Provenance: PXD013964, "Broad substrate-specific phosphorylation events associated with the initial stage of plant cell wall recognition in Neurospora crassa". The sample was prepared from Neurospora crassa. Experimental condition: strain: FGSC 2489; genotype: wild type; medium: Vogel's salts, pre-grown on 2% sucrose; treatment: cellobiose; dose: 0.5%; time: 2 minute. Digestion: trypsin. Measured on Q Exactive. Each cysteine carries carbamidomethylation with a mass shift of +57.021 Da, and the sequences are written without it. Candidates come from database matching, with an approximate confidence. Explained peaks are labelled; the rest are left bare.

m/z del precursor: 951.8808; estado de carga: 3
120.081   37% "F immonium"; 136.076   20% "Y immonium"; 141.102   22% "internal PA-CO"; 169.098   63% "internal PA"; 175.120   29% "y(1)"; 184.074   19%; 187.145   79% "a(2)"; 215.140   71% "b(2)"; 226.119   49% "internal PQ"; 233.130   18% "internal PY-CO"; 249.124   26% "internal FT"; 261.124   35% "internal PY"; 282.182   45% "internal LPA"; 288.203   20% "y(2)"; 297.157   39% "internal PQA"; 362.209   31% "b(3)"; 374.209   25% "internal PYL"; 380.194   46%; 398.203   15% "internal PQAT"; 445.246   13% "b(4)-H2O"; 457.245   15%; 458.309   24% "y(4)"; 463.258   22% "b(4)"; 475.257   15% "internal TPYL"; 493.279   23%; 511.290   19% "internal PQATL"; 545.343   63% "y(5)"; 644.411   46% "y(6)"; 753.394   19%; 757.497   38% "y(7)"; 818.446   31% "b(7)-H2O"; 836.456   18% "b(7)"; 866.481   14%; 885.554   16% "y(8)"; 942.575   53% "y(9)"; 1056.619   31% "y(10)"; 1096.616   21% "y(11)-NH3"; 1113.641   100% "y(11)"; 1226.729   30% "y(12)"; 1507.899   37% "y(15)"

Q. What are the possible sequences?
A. TLFTPYLPQATLPALLGNGQLVSGILR
Match confidence: 99%